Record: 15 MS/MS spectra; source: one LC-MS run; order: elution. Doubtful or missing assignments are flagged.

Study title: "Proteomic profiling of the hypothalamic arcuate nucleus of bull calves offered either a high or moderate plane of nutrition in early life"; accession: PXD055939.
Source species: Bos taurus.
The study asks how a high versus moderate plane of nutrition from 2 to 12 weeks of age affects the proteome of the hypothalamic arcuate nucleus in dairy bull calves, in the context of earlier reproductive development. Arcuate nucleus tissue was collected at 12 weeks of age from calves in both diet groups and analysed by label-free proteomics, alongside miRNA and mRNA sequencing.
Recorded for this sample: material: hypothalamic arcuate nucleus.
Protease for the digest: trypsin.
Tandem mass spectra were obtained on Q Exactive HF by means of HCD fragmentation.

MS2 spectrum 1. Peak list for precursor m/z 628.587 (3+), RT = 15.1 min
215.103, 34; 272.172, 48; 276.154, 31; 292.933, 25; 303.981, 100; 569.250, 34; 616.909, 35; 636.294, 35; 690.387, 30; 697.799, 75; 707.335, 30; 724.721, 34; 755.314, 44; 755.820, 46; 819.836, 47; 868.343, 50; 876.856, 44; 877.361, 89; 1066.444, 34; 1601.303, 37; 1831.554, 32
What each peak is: y2 = 276.154 | y12^2+ = 697.799 | y13^2+ = 755.314 | y13^2+ isotope = 755.820 | y14^2+ = 819.836 | y15-17^2+ = 868.343 | y15^2+ = 876.856 | y15^2+ isotope = 877.361 | y9 = 1066.444
Top candidate: MNEDAQEDSDKSEEEK (confidence 90%)

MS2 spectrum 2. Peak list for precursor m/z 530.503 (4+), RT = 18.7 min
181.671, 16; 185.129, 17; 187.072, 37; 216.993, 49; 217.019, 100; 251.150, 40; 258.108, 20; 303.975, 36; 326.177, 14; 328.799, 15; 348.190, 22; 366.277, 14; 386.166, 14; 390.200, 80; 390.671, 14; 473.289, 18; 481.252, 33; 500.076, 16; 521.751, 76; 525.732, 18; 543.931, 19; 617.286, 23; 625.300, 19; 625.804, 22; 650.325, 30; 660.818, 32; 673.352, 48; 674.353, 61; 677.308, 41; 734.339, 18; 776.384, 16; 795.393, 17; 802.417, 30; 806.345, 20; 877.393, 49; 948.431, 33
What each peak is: b2 = 187.072 | y3 = 348.190 | y7 = 776.384 | y13^2+ = 795.393 | b15-18^2+ = 877.393
Top candidate: GEELTYDYKFPIEDASNK (confidence 60%); else something unlisted (confidence 40%)

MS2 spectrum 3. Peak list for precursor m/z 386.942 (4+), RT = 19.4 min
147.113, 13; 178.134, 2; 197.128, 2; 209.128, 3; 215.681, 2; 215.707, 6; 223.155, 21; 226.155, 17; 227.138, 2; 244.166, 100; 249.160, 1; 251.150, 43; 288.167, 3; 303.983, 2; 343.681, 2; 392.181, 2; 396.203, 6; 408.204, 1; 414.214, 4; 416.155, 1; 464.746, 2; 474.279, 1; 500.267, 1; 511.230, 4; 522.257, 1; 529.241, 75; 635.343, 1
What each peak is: y1 = 147.113 | y5^2+ = 288.167 | y7^2+ = 396.203 | y4 = 474.279
Top candidate: ELNHM[+15.9949]LTDTGNRK (confidence 90%)

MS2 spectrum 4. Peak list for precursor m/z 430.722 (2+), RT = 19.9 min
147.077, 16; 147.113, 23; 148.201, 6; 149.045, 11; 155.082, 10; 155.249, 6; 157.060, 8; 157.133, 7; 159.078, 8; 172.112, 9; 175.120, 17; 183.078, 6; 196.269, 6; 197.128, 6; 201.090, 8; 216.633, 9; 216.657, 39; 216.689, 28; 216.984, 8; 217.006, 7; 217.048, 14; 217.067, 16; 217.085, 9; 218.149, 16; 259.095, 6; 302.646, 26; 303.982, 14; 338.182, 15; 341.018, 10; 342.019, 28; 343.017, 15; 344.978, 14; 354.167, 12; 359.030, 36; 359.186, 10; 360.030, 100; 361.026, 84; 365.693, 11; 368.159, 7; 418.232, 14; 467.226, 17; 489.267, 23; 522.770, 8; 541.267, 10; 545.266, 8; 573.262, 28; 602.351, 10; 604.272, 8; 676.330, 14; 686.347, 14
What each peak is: y1 = 147.113 | y2 = 218.149 | b2 = 259.095 | b3-18 = 354.167 | y4 = 418.232 | y5 = 489.267 | y6 = 602.351
Top candidate: EELAAEAK (confidence 90%)

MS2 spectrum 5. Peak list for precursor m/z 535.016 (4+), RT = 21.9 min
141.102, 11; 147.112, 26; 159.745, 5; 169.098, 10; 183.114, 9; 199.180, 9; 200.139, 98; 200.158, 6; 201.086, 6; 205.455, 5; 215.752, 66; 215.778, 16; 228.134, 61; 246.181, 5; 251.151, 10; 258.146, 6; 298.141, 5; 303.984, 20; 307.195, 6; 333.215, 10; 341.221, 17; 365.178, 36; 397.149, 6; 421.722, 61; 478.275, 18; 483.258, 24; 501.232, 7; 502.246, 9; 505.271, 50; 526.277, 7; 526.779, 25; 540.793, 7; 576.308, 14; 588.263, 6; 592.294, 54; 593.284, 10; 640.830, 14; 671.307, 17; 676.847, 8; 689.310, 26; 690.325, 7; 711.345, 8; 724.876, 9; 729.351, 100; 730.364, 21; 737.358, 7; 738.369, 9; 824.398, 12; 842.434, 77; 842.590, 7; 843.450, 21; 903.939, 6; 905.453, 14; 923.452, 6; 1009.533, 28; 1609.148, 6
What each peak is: y1 = 147.112 | b2 = 258.146 | b3-17 = 298.141 | b5 = 501.232 | y4 = 502.246 | y10^2+ = 505.271 | y11^2+ = 540.793 | y12^2+ = 576.308 | b6 = 588.263 | y13^2+ = 640.830 | b7-18 = 671.307 | b7 = 689.310 | y15^2+ = 724.876 | y10 = 1009.533
Top candidate: KEGEGSTPAEAAPGAGPKPEEK (confidence 90%)

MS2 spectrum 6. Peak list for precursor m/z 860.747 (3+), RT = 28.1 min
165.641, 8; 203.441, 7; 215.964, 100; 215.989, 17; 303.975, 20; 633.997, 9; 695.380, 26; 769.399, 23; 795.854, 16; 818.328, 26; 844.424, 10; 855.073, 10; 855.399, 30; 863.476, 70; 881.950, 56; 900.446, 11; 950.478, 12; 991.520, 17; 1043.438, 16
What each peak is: y7 = 695.380 | y15^2+ = 769.399 | b7 = 818.328 | parent-17^3+ = 855.073 | y9 = 863.476 | y18^2+ = 881.950 | y19^2+ = 950.478 | y10 = 991.520 | b10 = 1043.438
Top candidate: YSEATEHPGAPPSHQQPAPAPPSAR (confidence 90%)

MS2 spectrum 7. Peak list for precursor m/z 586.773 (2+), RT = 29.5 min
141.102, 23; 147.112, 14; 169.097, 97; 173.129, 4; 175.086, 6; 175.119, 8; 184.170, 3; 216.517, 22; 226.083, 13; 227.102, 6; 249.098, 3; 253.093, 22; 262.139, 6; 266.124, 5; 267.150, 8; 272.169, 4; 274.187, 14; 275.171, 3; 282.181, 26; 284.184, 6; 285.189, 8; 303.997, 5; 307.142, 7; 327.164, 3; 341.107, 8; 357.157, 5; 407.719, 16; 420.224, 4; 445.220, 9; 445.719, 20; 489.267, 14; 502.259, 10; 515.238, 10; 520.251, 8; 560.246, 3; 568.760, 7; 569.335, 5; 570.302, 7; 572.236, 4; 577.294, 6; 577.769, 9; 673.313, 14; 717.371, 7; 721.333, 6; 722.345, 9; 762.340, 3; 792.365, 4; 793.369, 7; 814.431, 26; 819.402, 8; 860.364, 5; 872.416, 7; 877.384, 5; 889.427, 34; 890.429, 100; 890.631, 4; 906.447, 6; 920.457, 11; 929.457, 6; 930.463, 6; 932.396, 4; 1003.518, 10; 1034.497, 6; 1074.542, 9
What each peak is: y1 = 147.112 | b2-18 = 226.083 | y2 = 262.139 | b3-18 = 341.107 | y7^2+ = 407.719 | y4 = 489.267 | parent-18^2+ = 577.769 | y6 = 717.371 | y7 = 814.431 | y8 = 929.457 | y8 isotope = 930.463
Top candidate: ENDPEVNIDK (confidence 85%); else something unlisted (confidence 15%)

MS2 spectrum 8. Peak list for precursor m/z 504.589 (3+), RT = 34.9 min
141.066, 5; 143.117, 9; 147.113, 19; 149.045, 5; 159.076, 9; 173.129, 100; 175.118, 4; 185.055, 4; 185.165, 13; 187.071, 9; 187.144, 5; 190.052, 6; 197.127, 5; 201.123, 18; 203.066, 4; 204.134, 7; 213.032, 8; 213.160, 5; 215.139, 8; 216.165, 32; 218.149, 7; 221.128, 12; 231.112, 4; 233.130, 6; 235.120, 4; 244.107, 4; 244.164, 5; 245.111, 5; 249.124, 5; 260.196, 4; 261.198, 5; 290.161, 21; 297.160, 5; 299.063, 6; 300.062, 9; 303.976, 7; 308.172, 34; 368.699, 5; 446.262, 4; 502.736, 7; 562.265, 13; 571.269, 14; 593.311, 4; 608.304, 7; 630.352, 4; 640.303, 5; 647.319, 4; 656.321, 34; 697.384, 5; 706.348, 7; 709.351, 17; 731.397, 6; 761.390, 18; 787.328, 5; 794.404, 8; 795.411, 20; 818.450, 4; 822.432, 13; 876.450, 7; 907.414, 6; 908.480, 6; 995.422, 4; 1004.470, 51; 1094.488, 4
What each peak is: y1 = 147.113 | a2 = 173.129 | b2 = 201.123 | y2 = 218.149 | int(GIH) = 308.172 | y4 = 446.262 | y9^2+ = 502.736 | y10-18^2+ = 562.265 | y10^2+ = 571.269 | y12-18^2+ = 647.319 | y12^2+ = 656.321 | y8 = 907.414 | y9 = 1004.470
Top candidate: TVGIHPTC[+57.0215]AEEVAK (confidence 99%)

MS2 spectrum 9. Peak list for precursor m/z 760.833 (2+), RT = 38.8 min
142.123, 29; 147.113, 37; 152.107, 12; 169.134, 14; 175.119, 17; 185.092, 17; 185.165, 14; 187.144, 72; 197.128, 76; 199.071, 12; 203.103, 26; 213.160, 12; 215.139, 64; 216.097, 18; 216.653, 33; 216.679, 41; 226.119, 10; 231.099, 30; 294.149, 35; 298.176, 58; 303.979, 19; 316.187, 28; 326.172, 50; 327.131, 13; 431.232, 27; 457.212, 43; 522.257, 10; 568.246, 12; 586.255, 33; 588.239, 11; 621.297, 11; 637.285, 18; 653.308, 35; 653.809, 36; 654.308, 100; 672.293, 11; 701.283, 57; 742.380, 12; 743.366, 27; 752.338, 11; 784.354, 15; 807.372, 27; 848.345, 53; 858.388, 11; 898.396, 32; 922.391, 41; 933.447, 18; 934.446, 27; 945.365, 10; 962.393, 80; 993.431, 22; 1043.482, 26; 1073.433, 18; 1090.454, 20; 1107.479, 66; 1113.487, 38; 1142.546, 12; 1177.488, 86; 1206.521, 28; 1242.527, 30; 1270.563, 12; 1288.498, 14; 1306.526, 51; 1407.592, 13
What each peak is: y1 = 147.113 | a2 = 187.144 | b2-18 = 197.128 | int(TE-28) = 203.103 | b2 = 215.139 | int(SQ) = 216.097 | int(TE) = 231.099 | y2 = 294.149 | a3 = 316.187 | b3-18 = 326.172 | y3 = 457.212 | y4-64 = 522.257 | y4-18 = 568.246 | y4 = 586.255 | y5-64 = 637.285 | y5 = 701.283 | y6-64 = 784.354 | y6 = 848.345 | y7-64 = 898.396 | y7-17 = 945.365 | y7 = 962.393 | y8-17 = 1073.433 | y8 = 1090.454 | y9-64 = 1113.487 | y9 = 1177.488 | y10-64 = 1242.527 | y10 = 1306.526
Top candidate: LTESQNFDEYM[+15.9949]K (confidence 99%)

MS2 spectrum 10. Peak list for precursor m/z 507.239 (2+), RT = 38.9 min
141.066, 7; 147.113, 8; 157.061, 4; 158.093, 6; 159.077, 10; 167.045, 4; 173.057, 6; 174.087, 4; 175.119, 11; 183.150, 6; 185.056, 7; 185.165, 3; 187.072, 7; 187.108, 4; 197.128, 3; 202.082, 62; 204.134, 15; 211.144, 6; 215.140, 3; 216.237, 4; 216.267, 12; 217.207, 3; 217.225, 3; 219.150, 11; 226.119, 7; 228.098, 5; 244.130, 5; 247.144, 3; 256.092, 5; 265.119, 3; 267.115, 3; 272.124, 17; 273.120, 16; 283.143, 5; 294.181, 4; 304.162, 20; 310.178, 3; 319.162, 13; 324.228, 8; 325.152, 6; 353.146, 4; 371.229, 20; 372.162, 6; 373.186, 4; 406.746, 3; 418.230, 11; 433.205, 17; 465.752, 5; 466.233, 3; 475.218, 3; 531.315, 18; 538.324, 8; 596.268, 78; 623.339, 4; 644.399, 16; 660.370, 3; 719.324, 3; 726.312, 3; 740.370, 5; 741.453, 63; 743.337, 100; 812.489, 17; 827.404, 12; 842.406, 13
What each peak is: y1 = 147.113 | a2 = 159.077 | b2 = 187.072 | b3-18 = 256.092 | y2 = 294.181 | y7 = 740.370 | y8 = 827.404
Top candidate: GESGGNFAFK (confidence 90%)
Probably mixed in: SNAPILVDGK (2+), giving b2 = 202.082 | y2 = 204.134 | b3 = 273.120 | y3 = 319.162 | y4 = 418.230 | y5 = 531.315 | y6 = 644.399 | y7 = 741.453 | y8 = 812.489

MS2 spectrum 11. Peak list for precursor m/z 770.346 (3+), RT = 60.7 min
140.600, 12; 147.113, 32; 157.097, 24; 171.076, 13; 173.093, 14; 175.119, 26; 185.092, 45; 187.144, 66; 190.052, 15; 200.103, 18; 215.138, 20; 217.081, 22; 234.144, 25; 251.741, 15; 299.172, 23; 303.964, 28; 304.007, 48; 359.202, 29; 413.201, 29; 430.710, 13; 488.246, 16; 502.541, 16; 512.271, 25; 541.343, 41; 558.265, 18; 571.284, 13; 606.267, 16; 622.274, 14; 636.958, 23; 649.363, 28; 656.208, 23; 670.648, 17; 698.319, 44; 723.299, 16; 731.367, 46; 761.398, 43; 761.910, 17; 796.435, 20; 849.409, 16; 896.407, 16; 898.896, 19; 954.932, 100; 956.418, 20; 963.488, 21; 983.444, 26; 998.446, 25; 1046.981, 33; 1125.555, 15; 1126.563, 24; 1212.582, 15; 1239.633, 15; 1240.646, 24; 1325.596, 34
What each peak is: y1 = 147.113 | b2 = 217.081 | y2 = 234.144 | y10^2+ = 606.267 | y18^3+ = 698.319 | y6 = 723.299 | y16^2+ = 954.932 | y8 = 983.444 | y17^2+ = 998.446 | y18^2+ = 1046.981 | y11 = 1325.596
Top candidate: TDPSPSENRNPMFLENMDSK (confidence 90%)

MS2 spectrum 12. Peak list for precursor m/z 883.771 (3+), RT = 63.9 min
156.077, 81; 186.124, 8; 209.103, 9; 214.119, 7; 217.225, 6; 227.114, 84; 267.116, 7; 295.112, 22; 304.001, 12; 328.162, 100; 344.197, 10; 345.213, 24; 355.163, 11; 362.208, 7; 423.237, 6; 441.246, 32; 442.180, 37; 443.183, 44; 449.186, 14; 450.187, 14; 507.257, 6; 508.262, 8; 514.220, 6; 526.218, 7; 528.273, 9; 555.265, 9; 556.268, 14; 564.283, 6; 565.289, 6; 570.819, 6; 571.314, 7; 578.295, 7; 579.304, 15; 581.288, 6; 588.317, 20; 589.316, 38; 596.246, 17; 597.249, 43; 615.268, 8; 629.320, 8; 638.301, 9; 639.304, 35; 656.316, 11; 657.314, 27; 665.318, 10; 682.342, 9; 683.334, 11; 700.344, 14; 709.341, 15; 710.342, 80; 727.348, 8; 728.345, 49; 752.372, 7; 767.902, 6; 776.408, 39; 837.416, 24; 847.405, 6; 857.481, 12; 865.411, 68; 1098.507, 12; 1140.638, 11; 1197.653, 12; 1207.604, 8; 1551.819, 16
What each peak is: a2 = 186.124 | b2 = 214.119 | y3 = 345.213 | y11^2+ = 570.819 | b7 = 639.304 | y15-17^2+ = 767.902 | y15^2+ = 776.408 | y8 = 857.481 | b12 = 1098.507 | y11 = 1140.638 | y12 = 1197.653 | y15 = 1551.819
Top candidate: NVDAPAASSEGVPEQGPSVEGLNVPTK (confidence 90%)

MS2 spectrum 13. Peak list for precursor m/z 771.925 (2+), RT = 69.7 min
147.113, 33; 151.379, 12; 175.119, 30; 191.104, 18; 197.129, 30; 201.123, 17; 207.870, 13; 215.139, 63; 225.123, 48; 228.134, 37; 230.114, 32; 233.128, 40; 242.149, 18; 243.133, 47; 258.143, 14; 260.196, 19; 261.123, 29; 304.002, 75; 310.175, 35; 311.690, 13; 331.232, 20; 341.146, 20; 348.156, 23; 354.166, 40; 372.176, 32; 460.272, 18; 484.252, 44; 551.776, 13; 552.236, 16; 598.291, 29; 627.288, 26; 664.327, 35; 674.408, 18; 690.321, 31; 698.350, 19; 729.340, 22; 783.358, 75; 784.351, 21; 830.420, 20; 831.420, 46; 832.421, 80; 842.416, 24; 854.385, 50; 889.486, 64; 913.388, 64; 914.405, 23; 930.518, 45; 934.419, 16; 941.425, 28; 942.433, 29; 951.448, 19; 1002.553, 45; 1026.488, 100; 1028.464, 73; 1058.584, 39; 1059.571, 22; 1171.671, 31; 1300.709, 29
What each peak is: y1 = 147.113 | a2 = 215.139 | b2-18 = 225.123 | b2 = 243.133 | y2 = 260.196 | y3 = 331.232 | b3-18 = 354.166 | b3 = 372.176 | y4 = 460.272 | y6 = 674.408 | y8 = 930.518 | y9 = 1058.584 | y10 = 1171.671 | y11 = 1300.709
Top candidate: EIELQQQTIEALK (confidence 99%)

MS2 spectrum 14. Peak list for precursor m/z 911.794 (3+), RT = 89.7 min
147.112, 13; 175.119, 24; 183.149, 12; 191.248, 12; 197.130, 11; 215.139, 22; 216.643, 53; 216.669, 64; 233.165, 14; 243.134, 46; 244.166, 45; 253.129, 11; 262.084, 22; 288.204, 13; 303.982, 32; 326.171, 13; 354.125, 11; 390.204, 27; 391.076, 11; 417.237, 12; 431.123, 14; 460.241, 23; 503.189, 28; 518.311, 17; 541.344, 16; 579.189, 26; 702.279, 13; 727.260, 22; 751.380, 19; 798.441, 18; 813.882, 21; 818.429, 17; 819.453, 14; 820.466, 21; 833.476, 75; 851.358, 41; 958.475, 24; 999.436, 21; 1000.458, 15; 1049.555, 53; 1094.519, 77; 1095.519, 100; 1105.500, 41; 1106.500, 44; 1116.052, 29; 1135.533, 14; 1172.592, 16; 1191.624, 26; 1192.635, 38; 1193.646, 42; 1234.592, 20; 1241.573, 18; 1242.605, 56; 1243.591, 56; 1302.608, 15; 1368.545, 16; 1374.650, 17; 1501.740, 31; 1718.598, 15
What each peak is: y1 = 147.112 | a2 = 215.139 | b2 = 243.134 | b3 = 390.204 | y13^2+ = 751.380 | b7 = 818.429 | y17^2+ = 958.475 | y20^2+ = 1116.052 | y9 = 1135.533 | y21^2+ = 1172.592 | y10 = 1234.592 | y13 = 1501.740
Top candidate: EIFISDITQANPGIVTC[+57.0215]LENHPHK (confidence 90%)

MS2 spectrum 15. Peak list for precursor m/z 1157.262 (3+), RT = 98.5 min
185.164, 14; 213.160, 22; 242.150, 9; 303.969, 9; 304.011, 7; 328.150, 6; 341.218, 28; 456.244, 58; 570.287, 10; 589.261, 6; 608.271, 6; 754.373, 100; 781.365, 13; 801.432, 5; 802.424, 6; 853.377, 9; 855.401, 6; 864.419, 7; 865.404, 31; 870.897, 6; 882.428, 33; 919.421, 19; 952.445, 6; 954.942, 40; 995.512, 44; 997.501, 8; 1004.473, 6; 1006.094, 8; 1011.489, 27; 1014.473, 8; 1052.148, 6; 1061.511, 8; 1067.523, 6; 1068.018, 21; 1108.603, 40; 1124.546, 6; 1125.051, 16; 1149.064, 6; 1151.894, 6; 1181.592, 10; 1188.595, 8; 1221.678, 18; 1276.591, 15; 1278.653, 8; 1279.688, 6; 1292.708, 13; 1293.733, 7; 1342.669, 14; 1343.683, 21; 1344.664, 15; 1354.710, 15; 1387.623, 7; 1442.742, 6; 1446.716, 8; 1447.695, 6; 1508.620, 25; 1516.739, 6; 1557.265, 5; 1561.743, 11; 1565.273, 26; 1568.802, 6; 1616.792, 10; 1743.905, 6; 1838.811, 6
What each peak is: a2 = 185.164 | b2 = 213.160 | int(LQ) = 242.150 | b3 = 341.218 | y4 = 456.244 | y5 = 570.287 | y7 = 754.373 | y8-18 = 864.419 | y8-17 = 865.404 | y8 = 882.428 | y9 = 995.512 | y10 = 1108.603 | b20^2+ = 1125.051 | b21^2+ = 1181.592 | y11 = 1221.678 | y12 = 1292.708 | y27^2+ = 1516.739 | y28^2+ = 1565.273 | y14 = 1568.802 | b14 = 1616.792
Top candidate: VLQPPPEQEHAQYVGLDFEAILIQPSNPPDK (confidence 90%)